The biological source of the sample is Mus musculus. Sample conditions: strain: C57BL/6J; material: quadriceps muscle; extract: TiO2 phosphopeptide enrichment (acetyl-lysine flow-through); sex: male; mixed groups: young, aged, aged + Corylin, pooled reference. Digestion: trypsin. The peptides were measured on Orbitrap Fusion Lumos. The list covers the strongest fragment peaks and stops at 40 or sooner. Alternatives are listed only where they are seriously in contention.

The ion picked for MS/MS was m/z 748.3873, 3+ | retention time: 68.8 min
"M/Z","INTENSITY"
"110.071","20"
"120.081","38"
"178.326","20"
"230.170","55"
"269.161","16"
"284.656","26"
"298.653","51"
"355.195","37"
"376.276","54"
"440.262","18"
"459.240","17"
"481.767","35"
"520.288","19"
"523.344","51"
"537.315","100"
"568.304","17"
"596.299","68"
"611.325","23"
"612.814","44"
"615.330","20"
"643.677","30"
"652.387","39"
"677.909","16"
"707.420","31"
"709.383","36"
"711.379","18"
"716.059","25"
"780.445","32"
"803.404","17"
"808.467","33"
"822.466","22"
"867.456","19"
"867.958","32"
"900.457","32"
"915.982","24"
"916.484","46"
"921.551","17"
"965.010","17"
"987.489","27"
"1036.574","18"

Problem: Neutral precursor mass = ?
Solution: The calculation (m/z − 1.00728) × 3 returns 2242.140 Da.

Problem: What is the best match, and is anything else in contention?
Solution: (+229.16)-DNHLLGT(+79.97)FDLTGIPPAPR
Match confidence: secure

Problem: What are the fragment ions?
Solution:
110.071,imm(H)
120.081,imm(F)
230.170,whole tag
269.161,y5++
298.653,b3++
355.195,b4++
440.262,y4
459.240,b2
481.767,b7-H3PO4++
520.288,y5-NH3
537.315,y5
568.304,a3
596.299,b3
612.814,b9-H3PO4++
707.420,y7
709.383,b4
808.467,y8
822.466,b5
921.551,y9
1036.574,y10

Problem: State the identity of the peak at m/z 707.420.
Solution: The ion at m/z 707.420 is y7, corresponding to the last 7 residues (GIPPAPR), charge 1+.

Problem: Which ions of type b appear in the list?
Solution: b2, b3, b4 and b5.

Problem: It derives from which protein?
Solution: Endoplasmic reticulum chaperone BiP (Hspa5, P20029), residues 476 to 493.